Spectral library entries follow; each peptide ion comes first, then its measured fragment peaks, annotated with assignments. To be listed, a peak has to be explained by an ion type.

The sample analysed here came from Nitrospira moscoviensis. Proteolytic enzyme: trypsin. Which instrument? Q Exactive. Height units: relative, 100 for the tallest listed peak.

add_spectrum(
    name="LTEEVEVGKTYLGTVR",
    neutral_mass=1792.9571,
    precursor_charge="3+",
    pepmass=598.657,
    mz=[175.118, 187.143, 197.128, 215.138, 432.254, 545.340, 708.406, 809.445, 919.523, 994.559, 1093.630],
    h=[88, 77, 44, 46, 50, 30, 57, 86, 48, 100, 35],
    ann=["y1+", "a2+", "b2-H2O+", "b2+", "y4+", "y5+", "y6+", "y7+", "y8-H2O+", "y9+", "y10+"]
)
ID confidence: 0.99

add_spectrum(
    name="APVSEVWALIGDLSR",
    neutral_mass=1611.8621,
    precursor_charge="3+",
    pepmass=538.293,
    mz=[159.091, 169.097, 175.118, 245.124, 262.150, 286.139, 316.150, 375.233, 413.202, 490.261, 512.270, 547.280, 583.312, 660.364, 769.387, 773.451, 840.423, 844.483],
    h=[21, 8, 20, 8, 6, 7, 7, 46, 13, 13, 13, 100, 16, 48, 13, 13, 13, 7],
    ann=["imm. W", "b2+", "y1+", "y2-NH3+", "y2+", "IGD internal", "VSE internal", "y3+", "PVSE internal", "y4+", "PVSEV internal", "y5+", "b6+", "y6+", "b7+", "y7+", "b8+", "y8+"]
)
ID confidence: 0.99

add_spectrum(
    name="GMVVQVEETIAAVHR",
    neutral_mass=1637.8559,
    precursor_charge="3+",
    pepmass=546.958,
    mz=[161.073, 175.118, 189.068, 268.164, 286.175, 288.136, 327.202, 482.281, 553.321, 666.397, 767.449, 1025.535, 1124.601],
    h=[57, 42, 65, 100, 42, 38, 26, 27, 55, 24, 27, 46, 31],
    ann=["a2+", "y1+", "b2+", "TIA-H2O internal", "TIA internal", "b3+", "VVQ internal", "y4+", "y5+", "y6+", "y7+", "y9+", "y10+"]
)
ID confidence: 0.99

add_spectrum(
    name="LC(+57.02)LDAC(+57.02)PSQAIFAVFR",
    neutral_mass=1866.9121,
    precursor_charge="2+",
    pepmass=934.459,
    mz=[133.042, 175.118, 229.117, 232.074, 246.126, 274.120, 313.149, 322.185, 347.100, 384.186, 387.205, 389.147, 421.253, 460.183, 492.291, 502.230, 545.274, 573.268, 639.359, 752.442, 823.479, 951.539, 1038.568, 1118.600, 1135.620, 1295.650, 1366.687, 1481.714, 1594.796],
    h=[10, 10, 5, 4, 18, 48, 3, 10, 7, 7, 4, 21, 6, 16, 9, 7, 4, 4, 13, 8, 10, 4, 6, 4, 100, 29, 19, 18, 10],
    ann=["imm. C(cam)", "y1+", "LD internal", "AC(+57.02) internal", "a2+", "b2+", "PSQ internal", "y2+", "DAC(+57.02) internal", "PSQA internal", "b3+", "C(+57.02)LD internal", "y3+", "C(+57.02)LDA internal", "y4+", "b4+", "a5+", "b5+", "y5+", "y6+", "y7+", "y8+", "y9+", "y10-NH3+", "y10+", "y11+", "y12+", "y13+", "y14+"]
)
ID confidence: 0.99

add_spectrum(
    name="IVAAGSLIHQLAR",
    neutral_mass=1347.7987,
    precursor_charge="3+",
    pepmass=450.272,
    mz=[110.071, 115.086, 143.081, 143.117, 145.060, 158.092, 171.112, 175.118, 185.164, 200.103, 213.159, 216.098, 246.154, 266.124, 287.134, 312.681, 329.180, 359.237, 369.226, 469.282, 487.295, 497.791, 533.307, 624.355, 737.439, 850.520, 994.574],
    h=[19, 21, 21, 9, 4, 4, 8, 22, 100, 6, 32, 5, 9, 5, 8, 21, 6, 12, 6, 7, 25, 14, 10, 66, 37, 13, 17],
    ann=["imm. H", "AA-CO internal", "AA internal", "VA-CO internal", "GS internal", "y1-NH3+", "VA internal", "y1+", "a2+", "AAG internal", "b2+", "AGS internal", "y2+", "HQ internal", "AAGS internal", "y5++", "AGSL internal", "y3+", "y6++", "y8++", "y4+", "y9++", "y10++", "y5+", "y6+", "y7+", "y9+"]
)
ID confidence: 0.99